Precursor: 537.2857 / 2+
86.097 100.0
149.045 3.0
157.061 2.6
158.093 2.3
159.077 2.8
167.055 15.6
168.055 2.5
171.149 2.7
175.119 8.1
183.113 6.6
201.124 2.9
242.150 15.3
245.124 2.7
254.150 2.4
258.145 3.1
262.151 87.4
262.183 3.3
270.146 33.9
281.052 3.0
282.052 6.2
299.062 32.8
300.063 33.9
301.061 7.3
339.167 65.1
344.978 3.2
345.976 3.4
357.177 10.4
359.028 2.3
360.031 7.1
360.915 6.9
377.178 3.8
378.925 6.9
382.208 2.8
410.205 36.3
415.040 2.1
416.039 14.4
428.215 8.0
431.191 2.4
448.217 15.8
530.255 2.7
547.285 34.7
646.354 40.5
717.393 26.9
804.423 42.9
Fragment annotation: 86.10 is immonium L/I, 157.06 is b2, 158.09 is y1-NH3, 159.08 is int(SA), 175.12 is y1, 183.11 is int(LS-H2O), 201.12 is int(LS), 242.15 is a3, 245.12 is y2-NH3, 258.15 is int(SAV), 262.15 is y2, 270.15 is b3, 339.17 is b4-H2O, 357.18 is b4, 377.18 is y3, 410.21 is b5-H2O, 428.22 is b5, 431.19 is y4-NH3, 448.22 is y4, 530.26 is y5-NH3, 547.29 is y5, 646.35 is y6, 717.39 is y7, 804.42 is y8
Top candidate: [+27.9949]-GALSAVVADSR (strong, 90%)
Chemical formula: C44H76N14O17
Observed mass: 1072.557 Da

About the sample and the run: The protease here was trypsin. The experiment used HCD for fragmentation.